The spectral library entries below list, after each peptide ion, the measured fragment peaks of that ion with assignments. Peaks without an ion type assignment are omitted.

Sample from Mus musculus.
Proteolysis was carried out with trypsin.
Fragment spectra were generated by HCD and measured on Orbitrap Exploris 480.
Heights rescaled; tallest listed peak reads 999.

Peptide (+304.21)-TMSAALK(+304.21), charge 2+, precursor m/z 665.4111
<pre>
#1 mz=305.216 int=441 <tag ion>
#2 mz=378.269 int=121 <a1>
#3 mz=406.265 int=437 <b1>
#4 mz=451.323 int=743 <y1>
#5 mz=537.307 int=295 <b2>
#6 mz=564.408 int=590 <y2>
#7 mz=596.344 int=79 <a3>
#8 mz=624.339 int=475 <b3>
#9 mz=635.445 int=451 <y3>
#10 mz=667.381 int=175 <a4>
#11 mz=677.366 int=108 <b4-H2O>
#12 mz=695.376 int=770 <b4>
#13 mz=706.484 int=275 <y4>
#14 mz=738.418 int=81 <a5>
#15 mz=766.415 int=999 <b5>
#16 mz=793.515 int=346 <y5>
#17 mz=879.500 int=573 <b6>
#18 mz=924.557 int=285 <y6>
</pre>
Estimated confidence: near certain

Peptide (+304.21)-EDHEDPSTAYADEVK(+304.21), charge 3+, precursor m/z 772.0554
<pre>
#1 mz=136.077 int=113 <Y immonium>
#2 mz=157.098 int=31 <internal PS-CO>
#3 mz=185.093 int=35 <internal PS>
#4 mz=268.132 int=68 <internal PST-H2O>
#5 mz=286.142 int=34 <internal PST>
#6 mz=305.217 int=29 <tag ion>
#7 mz=343.677 int=114 <b3²⁺>
#8 mz=350.137 int=36 <internal YAD>
#9 mz=357.179 int=67 <internal PSTA>
#10 mz=408.200 int=77 <b4²⁺>
#11 mz=434.260 int=52 <b1>
#12 mz=451.323 int=488 <y1>
#13 mz=456.708 int=108 <b5-H2O²⁺>
#14 mz=465.713 int=999 <b5²⁺>
#15 mz=514.240 int=154 <b6²⁺>
#16 mz=548.751 int=121 <b7-H2O²⁺>
#17 mz=549.288 int=246 <b2>
#18 mz=550.392 int=207 <y2>
#19 mz=557.757 int=101 <b7²⁺>
#20 mz=599.275 int=401 <b8-H2O²⁺>
#21 mz=608.281 int=74 <b8²⁺>
#22 mz=634.794 int=257 <b9-H2O²⁺>
#23 mz=643.799 int=85 <b9²⁺>
#24 mz=658.352 int=27 <a3>
#25 mz=661.425 int=76 <y3-H2O>
#26 mz=679.436 int=131 <y3>
#27 mz=686.347 int=93 <b3>
#28 mz=725.332 int=26 <b10²⁺>
#29 mz=794.463 int=297 <y4>
#30 mz=815.392 int=170 <b4>
#31 mz=818.365 int=31 <b12²⁺>
#32 mz=865.501 int=253 <y5>
#33 mz=912.409 int=29 <b5-H2O>
#34 mz=930.419 int=435 <b5>
#35 mz=1028.565 int=147 <y6>
#36 mz=1099.605 int=58 <y7>
#37 mz=1384.736 int=40 <y10>
</pre>
Estimated confidence: near certain

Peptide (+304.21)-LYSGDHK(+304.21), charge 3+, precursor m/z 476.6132
<pre>
#1 mz=136.077 int=339 <Y immonium>
#2 mz=225.100 int=39 <internal DH-CO>
#3 mz=253.095 int=58 <internal DH>
#4 mz=294.695 int=485 <y2²⁺>
#5 mz=305.216 int=416 <tag ion>
#6 mz=310.118 int=38 <internal GDH>
#7 mz=380.720 int=57 <y4²⁺>
#8 mz=390.306 int=160 <a1>
#9 mz=418.301 int=638 <b1>
#10 mz=424.237 int=143 <y5²⁺>
#11 mz=451.323 int=999 <y1>
#12 mz=470.609 int=46 <p-H2O³⁺>
#13 mz=489.258 int=86 <b6²⁺>
#14 mz=496.764 int=51 <y6-H2O²⁺>
#15 mz=505.769 int=149 <y6²⁺>
#16 mz=581.365 int=289 <b2>
#17 mz=588.383 int=330 <y2>
#18 mz=668.399 int=102 <b3>
#19 mz=703.410 int=60 <y3>
#20 mz=725.420 int=107 <b4>
#21 mz=760.432 int=113 <y4>
#22 mz=829.454 int=64 <y5-H2O>
#23 mz=840.448 int=665 <b5>
#24 mz=847.464 int=159 <y5>
#25 mz=977.508 int=45 <b6>
#26 mz=1010.528 int=115 <y6>
</pre>
Estimated confidence: near certain